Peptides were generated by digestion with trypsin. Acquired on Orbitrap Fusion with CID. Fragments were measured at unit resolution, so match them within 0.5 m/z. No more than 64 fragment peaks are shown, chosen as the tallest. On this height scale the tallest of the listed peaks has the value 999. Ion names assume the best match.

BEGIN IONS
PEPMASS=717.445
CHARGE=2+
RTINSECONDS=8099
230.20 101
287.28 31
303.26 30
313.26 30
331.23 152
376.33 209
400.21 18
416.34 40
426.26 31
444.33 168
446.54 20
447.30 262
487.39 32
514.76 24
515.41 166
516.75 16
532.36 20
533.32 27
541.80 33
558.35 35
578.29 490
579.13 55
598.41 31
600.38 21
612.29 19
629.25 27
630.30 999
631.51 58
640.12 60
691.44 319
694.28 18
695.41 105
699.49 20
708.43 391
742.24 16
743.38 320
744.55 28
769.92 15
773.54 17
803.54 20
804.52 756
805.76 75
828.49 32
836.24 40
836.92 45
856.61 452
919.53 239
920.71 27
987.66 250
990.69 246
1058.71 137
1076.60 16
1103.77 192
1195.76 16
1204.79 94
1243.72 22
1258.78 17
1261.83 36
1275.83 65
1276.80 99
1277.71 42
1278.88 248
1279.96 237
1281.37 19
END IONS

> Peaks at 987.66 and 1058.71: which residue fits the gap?
The step is 71.05; alanine (A) has residue mass 71.04 and matches it.

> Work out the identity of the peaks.
376.33 [y1], 447.30 [y2], 578.29 [y3], 691.44 [y4], 804.52 [y5], 919.53 [y6], 990.69 [y7], 1103.77 [y8], 331.23 [b1], 444.33 [b2], 515.41 [b3], 630.30 [b4], 743.38 [b5], 856.61 [b6], 987.66 [b7], 1058.71 [b8], 426.26 [b2-H2O], 303.26 [a1], 416.34 [a2], 487.39 [a3], 828.49 [a6], 708.43 [p-H2O++], 579.13 [y3 13C], 744.55 [b5 13C], 920.71 [y6 13C]

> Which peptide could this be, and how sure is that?
[TMT6plex]-TLADLIMAK[TMT6plex], very strong, 99%

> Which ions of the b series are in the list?
b1, b2, b3, b4, b5, b6, b7 and b8.

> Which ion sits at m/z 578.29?
At m/z 578.29: y3, corresponding to the last 3 residues (MAK), charge 1+.

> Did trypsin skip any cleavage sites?
None present.

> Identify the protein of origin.
Cell adhesion protein byn-1 (PAPYR_10882, A0ABQ8U7N8), residues 175 to 183.